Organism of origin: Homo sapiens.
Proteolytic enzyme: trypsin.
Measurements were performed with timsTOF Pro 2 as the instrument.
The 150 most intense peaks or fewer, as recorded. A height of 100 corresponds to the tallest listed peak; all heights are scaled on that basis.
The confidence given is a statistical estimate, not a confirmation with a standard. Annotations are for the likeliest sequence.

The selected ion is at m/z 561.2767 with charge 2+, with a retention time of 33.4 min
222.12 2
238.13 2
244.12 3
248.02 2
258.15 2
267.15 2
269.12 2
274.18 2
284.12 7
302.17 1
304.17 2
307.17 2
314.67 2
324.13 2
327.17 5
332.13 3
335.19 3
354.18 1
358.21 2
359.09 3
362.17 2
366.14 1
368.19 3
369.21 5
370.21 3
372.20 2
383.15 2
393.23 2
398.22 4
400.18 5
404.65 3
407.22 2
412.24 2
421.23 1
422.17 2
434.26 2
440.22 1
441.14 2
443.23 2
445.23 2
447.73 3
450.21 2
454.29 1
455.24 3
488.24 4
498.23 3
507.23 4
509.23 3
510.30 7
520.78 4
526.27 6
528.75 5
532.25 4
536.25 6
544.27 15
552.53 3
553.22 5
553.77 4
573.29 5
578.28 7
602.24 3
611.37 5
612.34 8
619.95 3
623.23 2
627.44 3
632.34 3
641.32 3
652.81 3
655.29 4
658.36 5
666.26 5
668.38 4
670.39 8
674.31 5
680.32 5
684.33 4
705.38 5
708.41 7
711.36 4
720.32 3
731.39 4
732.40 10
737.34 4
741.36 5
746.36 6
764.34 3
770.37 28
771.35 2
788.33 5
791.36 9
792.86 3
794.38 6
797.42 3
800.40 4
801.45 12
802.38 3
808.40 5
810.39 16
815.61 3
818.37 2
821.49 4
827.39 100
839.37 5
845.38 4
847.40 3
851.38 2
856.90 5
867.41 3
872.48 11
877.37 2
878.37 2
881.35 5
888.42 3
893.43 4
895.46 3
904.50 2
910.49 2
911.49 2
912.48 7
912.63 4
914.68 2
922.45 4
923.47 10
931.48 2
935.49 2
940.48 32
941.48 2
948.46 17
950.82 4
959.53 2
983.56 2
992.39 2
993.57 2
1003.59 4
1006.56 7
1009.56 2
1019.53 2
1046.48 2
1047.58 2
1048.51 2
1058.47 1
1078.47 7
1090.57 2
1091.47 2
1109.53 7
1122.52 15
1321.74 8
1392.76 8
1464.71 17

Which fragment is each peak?
827.39 b8
940.48 b9
770.37 b7
544.27 b5
923.47 b9-NH3
284.12 internal PEG
912.48 a9
578.28 y5
526.27 b5-H2O
922.45 b9-H2O
847.40 y8-H2O
368.19 b3-H2O
641.32 b6
443.23 b4
358.21 a3
941.48 b9 13C

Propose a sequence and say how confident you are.
KQEGTPEGLY
Estimated confidence: 0.99
Alternative assignments: nothing close